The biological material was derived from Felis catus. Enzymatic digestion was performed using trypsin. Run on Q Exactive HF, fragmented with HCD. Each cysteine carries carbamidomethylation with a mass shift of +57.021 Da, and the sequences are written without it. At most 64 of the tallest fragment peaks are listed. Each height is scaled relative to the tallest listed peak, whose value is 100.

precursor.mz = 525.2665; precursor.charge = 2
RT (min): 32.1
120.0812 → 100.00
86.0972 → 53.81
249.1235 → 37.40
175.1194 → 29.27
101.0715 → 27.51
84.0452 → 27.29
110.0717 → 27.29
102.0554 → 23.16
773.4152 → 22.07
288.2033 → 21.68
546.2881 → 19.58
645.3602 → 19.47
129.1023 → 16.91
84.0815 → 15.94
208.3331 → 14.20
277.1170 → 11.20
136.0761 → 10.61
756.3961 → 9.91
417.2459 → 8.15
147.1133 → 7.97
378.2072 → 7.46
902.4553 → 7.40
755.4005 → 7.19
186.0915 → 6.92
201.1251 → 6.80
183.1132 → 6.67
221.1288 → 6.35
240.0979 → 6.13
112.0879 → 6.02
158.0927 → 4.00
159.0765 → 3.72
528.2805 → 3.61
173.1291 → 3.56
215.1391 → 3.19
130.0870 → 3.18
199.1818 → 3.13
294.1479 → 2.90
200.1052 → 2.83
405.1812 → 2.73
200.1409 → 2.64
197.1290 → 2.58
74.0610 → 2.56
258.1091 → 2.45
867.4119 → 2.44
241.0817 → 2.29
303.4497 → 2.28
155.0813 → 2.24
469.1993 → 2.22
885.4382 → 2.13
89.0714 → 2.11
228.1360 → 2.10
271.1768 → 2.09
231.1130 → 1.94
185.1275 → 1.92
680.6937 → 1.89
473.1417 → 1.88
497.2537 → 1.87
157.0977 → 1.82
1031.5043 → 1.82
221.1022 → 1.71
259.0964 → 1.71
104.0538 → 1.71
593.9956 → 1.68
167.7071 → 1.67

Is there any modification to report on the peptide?
None to report.

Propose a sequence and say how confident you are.
FEQVEEIR
ID confidence: 99%

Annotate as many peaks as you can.
84.0452 → imm E-H2O
86.0972 → imm L/I
101.0715 → imm Q
102.0554 → imm E
112.0879 → imm R-NH3
120.0812 → imm F
158.0927 → y1-NH3
175.1194 → y1
200.1409 → internal QV-CO
228.1360 → internal QV
240.0979 → internal EQ-H2O
249.1235 → a2
258.1091 → internal EQ
271.1768 → y2-NH3
277.1170 → b2
288.2033 → y2
378.2072 → y6-H2O 2+
405.1812 → b3
417.2459 → y3
528.2805 → y4-H2O
546.2881 → y4
645.3602 → y5
755.4005 → y6-H2O
756.3961 → y6-NH3
773.4152 → y6
885.4382 → y7-NH3
902.4553 → y7

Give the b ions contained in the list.
b2 and b3.

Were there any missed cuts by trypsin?
None.

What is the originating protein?
Syntaxin-1A (STX1A, A0ABI8A742), residues 34 to 41 (other genes whose proteins hold it: 1).